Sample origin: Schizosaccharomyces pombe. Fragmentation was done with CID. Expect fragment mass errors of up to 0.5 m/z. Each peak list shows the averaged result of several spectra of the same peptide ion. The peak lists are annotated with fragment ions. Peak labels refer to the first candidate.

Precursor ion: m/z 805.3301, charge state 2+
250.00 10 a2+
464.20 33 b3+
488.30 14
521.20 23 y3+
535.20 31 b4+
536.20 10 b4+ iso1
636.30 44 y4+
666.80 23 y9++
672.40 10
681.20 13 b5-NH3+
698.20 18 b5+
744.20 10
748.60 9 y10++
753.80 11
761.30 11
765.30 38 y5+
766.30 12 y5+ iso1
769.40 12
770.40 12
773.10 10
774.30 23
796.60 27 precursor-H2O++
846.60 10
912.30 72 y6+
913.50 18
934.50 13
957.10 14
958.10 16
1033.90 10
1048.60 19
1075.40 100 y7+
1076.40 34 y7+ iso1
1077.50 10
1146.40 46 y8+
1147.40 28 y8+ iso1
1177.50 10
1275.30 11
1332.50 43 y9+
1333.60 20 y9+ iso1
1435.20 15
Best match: NYWAYFEDWC(cam)R (99%)
Mods: carbamidomethylation on C10; Elemental formula: C76H92N18O20S; Calculated mass: 1608.6456 Da; Protein: Nuclease 1, mitochondrial (pnu1, Q10480); Protein positions: 176-186; Taxon: Schizosaccharomyces pombe; Order not fixed by the main ion series: W9-R11